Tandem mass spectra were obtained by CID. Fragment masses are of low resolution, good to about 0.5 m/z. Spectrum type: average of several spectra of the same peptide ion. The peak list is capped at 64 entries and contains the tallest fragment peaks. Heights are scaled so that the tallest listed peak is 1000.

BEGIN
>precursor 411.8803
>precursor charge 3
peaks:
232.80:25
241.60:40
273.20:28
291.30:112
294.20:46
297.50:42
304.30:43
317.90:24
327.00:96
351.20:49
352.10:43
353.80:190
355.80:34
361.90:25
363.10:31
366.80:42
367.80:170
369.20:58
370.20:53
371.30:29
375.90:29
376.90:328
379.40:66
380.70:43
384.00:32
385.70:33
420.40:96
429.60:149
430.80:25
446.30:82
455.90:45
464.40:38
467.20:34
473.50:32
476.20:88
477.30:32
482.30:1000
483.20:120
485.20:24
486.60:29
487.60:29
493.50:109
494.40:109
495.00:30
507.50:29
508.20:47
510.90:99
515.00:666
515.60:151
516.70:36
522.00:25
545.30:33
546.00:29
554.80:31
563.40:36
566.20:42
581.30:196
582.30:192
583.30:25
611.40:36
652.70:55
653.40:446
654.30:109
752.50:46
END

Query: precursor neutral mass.
Using (m/z − 1.00728) × 3, the mass is 1232.619 Da.

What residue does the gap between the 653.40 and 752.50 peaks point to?
It works out to 99.10, which fits valine (V) (residue mass 99.07).

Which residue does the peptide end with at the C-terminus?
Lysine, i.e. K.

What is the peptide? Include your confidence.
RFYDAVSTFK
Certainty: 0.99

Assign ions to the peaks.
- 291.30: y5^2+
- 294.20: y2
- 304.30: b2
- 327.00: y6^2+ or b5^2+
- 367.80: b6-H2O^2+
- 376.90: b6^2+
- 420.40: b7^2+
- 467.20: b3
- 482.30: y4
- 483.20: y4 isotope
- 581.30: y5
- 653.40: b5
- 654.30: b5 isotope
- 752.50: b6

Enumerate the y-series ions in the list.
y2, y4 and y5.

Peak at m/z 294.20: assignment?
Ion: y2. m/z: 294.20. Corresponds to the last 2 residues (FK), charge 1+.

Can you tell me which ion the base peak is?
At m/z 482.30 the ion is y4, which denotes the last 4 residues (STFK), charge 1+.